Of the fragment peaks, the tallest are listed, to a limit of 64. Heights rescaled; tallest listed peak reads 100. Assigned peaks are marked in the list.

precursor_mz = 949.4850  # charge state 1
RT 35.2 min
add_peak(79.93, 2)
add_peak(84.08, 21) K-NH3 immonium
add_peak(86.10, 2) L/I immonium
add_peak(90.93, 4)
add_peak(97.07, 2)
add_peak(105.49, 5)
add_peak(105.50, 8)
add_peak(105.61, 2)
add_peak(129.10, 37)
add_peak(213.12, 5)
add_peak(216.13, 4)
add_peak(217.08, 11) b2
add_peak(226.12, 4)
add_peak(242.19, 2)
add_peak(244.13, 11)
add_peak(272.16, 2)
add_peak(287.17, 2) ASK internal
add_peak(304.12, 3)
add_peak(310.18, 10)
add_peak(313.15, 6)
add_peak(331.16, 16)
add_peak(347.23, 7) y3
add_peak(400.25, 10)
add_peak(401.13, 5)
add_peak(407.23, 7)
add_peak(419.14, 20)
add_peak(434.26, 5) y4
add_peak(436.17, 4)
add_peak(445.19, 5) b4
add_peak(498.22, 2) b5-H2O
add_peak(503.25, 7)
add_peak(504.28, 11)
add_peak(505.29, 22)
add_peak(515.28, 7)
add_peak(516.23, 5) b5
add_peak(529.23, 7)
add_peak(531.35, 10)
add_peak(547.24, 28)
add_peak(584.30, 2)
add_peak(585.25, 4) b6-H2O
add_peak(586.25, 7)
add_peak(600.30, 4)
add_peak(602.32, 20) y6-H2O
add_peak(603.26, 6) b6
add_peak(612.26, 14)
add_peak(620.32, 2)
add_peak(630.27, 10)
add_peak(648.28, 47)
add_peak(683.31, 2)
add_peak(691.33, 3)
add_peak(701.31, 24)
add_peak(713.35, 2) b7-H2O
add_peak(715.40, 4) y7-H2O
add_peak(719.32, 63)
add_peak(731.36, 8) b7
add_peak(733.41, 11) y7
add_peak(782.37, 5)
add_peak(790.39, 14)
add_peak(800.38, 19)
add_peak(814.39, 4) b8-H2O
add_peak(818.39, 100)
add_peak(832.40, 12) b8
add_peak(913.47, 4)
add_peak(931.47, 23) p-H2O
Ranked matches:
- SELDASKTV [98%]
Modified residues: none
Chemical formula: C39H68N10O17
Calculated monoisotopic mass: 948.4764 Da
Mass error: +1.4 ppm
Intensity explained: 21%
From protein: Signal recognition particle subunit SRP72 (SRP72, O76094)
Observed mass: 948.478 Da
Probable co-eluting peptide: SESDKTAVL, 1+, precursor 949.48. Ions: b3 304.12, b4 419.14, y5 531.35, b5 547.24, b6 648.28, b7 719.32, b8 818.39

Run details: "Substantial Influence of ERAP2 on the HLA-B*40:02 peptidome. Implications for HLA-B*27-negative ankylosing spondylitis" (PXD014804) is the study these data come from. The sample was taken from Homo sapiens. The sample: strain: HMy2.C1R transfected with HLA-B*40:02; material: B lymphoblastoid cells; extract: HLA class I-bound peptides (W6/32 immunoaffinity, acid elution). Measurement was carried out with no protease digestion. Spectra from Q Exactive, fragmentation method HCD.